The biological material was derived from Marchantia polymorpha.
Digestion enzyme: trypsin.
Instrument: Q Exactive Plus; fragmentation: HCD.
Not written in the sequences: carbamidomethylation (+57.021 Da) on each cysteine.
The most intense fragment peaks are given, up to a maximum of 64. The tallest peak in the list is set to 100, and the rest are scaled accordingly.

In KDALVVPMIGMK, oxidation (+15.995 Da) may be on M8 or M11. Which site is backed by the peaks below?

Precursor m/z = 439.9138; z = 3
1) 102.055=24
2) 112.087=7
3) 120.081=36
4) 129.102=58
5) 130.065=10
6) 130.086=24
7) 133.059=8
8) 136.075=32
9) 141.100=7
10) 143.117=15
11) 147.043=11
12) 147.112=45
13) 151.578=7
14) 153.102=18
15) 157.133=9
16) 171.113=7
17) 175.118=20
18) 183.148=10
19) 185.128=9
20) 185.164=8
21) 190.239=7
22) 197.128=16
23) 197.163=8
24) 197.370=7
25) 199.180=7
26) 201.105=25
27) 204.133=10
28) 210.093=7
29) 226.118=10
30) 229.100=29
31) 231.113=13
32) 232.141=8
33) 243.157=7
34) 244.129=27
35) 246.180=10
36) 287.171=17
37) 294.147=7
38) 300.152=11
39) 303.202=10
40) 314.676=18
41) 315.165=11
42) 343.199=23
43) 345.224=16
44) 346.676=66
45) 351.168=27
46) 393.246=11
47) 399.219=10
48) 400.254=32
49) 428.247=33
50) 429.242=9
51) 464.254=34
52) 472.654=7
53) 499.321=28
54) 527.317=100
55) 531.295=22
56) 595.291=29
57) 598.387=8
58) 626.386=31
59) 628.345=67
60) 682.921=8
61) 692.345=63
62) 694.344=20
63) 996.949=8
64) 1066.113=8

There is a fit between y2 at 294.147, y3 at 351.168 and y4 at 464.254 and M11, and none between y2 at 294.147, y3 at 351.168 and y4 at 464.254 and M8. KDALVVPMIGM[+15.9949]K, with M11 as the site.

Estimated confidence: confident
Fragment ions: 129.102 is y1-H2O, 130.086 is y1-NH3, 143.117 is internal IG-CO, 147.112 is y1, 157.133 is internal AL-CO, 171.113 is internal IG, 185.128 is internal AL, 197.128 is internal VP, 201.105 is internal PM-CO, 226.118 is b2-H2O, 229.100 is internal PM, 244.129 is b2, 287.171 is a3, 294.147 is y2, 300.152 is internal DAL, 314.676 is y6-CH4SO++, 315.165 is b3, 346.676 is y6++, 351.168 is y3, 400.254 is a4, 428.247 is b4, 464.254 is y4, 499.321 is a5, 527.317 is b5, 531.295 is y5-CH4SO, 595.291 is y5, 598.387 is a6, 626.386 is b6, 628.345 is y6-CH4SO, 692.345 is y6